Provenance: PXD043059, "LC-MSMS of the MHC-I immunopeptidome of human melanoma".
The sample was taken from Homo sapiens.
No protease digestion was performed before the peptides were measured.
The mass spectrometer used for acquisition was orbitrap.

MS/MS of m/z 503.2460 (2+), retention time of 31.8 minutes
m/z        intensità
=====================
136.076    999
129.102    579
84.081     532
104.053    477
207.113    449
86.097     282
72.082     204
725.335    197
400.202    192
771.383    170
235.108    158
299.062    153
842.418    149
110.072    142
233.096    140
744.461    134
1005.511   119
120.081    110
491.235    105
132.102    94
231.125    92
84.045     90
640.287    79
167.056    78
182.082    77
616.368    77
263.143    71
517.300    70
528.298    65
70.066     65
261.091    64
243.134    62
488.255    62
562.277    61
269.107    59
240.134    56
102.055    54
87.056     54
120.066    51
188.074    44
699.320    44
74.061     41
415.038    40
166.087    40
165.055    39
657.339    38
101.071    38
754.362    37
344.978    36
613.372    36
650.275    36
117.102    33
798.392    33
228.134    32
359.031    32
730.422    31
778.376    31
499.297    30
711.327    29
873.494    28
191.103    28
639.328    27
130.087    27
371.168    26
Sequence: YANEKHML - secure
Modified residues: none; Chemical formula: C44H68N12O13S; Monoisotopic mass: 1004.4750 Da; Mass error: +2.5 ppm; Protein: Piezo-type mechanosensitive ion channel component 1 (PIEZO1, Q92508); Residues: 2319-2326; Taxon: Homo sapiens; Neutral mass: 1004.477 Da; Order not shown by the fragments: none
What each peak is: 132.102 -> y1, 263.143 -> y2, 400.202 -> y3, 528.298 -> y4, 657.339 -> y5, 771.383 -> y6, 842.418 -> y7, 235.108 -> b2, 639.328 -> y5-H2O, 754.362 -> y6-NH3, 725.335 -> b6-H2O, 207.113 -> a2, 269.107 -> internal-HM, 84.045 -> immonium E-H2O, 84.081 -> immonium K-NH3, 86.097 -> immonium L/I, 87.056 -> immonium N, 102.055 -> immonium E, 104.053 -> immonium M, 110.072 -> immonium H, 136.076 -> immonium Y